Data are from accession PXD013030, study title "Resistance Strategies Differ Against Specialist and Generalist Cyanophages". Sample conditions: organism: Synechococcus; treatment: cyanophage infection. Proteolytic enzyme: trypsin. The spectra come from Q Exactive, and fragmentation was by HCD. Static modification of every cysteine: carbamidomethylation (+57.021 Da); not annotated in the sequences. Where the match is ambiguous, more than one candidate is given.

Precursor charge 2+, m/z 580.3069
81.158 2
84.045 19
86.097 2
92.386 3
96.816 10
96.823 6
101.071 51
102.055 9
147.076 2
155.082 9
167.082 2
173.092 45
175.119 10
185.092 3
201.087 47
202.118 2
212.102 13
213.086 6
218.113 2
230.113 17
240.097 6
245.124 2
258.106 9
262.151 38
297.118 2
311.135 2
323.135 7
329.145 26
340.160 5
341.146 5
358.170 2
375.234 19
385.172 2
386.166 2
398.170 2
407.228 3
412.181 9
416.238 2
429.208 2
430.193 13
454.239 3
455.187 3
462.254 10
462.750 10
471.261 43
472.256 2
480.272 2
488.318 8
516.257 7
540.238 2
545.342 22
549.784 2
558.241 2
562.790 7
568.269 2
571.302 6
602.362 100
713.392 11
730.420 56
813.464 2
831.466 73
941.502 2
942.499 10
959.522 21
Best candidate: AEQTQGGLISR
Estimated probability: 99%
Modifications: none | Molecular formula: C47H82N16O18 | Monoisotopic mass: 1158.5993 Da | Share of listed intensity explained: 86% | Bonds covered: 9 of 10 | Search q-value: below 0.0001 | Measured neutral mass: 1158.599 Da | Order taken from the database: A1-E2
What each peak is:
immonium E-H2O: 84.045
immonium L/I: 86.097
immonium Q: 101.071
immonium E: 102.055
a2: 173.092
y1: 175.119
b2: 201.087
internal QT-CO: 202.118
internal QT-H2O: 212.102
internal QT: 230.113
internal EQ-H2O: 240.097
y2-NH3: 245.124
internal EQ: 258.106
y2: 262.151
b3-H2O: 311.135
b3: 329.145
internal QTQ-H2O: 340.160
internal QTQ: 358.170
y3: 375.234
y8-H2O²⁺: 407.228
b4-H2O: 412.181
y8²⁺: 416.238
b4: 430.193
y9-H2O²⁺: 471.261
y9²⁺: 480.272
y4: 488.318
b5-H2O: 540.238
y5: 545.342
prec-H2O²⁺: 571.302
y6: 602.362
y7-NH3: 713.392
y7: 730.420
y8-H2O: 813.464
y8: 831.466
y9-NH3: 942.499
y9: 959.522